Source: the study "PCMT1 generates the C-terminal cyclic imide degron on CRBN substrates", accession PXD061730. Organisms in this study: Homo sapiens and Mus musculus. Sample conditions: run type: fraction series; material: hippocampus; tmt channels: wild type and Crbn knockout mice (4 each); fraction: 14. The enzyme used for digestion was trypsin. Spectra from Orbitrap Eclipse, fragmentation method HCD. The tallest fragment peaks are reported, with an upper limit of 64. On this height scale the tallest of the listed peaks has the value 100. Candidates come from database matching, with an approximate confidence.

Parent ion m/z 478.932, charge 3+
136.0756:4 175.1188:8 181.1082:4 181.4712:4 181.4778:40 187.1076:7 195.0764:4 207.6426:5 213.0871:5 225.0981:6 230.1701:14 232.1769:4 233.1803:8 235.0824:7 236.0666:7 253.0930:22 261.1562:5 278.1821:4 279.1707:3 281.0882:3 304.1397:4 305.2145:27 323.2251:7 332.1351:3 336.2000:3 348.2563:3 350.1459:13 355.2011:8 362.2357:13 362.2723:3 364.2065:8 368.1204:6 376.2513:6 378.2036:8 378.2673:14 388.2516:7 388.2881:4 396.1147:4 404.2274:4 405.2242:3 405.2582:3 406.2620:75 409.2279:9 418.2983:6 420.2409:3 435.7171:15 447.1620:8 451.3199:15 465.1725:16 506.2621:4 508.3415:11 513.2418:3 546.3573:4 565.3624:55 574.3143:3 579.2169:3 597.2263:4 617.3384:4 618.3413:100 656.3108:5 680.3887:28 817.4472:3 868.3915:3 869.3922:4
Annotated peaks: 451.3199 -> y1 | 508.3415 -> y2 | 565.3624 -> y3 | 680.3887 -> y4 | 817.4472 -> y5 | 409.2279 -> y5 2+ | 406.2620 -> b1 | 618.3413 -> b3 | 378.2036 -> b4 2+ | 435.7171 -> b5 2+ | 506.2621 -> y7-H2O 2+ | 378.2673 -> a1 | 213.0871 -> internal PN[Deamidated] | 225.0981 -> internal N[Deamidated]H-CO | 253.0930 -> internal N[Deamidated]H | 350.1459 -> internal PN[Deamidated]H | 368.1204 -> internal N[Deamidated]HD | 465.1725 -> internal PN[Deamidated]HD | 579.2169 -> internal PN[Deamidated]HDGG | 305.2145 -> whole tag
Peptide call: [TMTpro]-TPN[Deamidated]HDGGK[TMTpro] 0.95
Modified residues: a TMTpro tag on the N-terminus, deamidation on N3 and a TMTpro tag on K8; Calculated mass: 1433.7760 Da; Matched intensity: 63%; Bond coverage: 6 of 7; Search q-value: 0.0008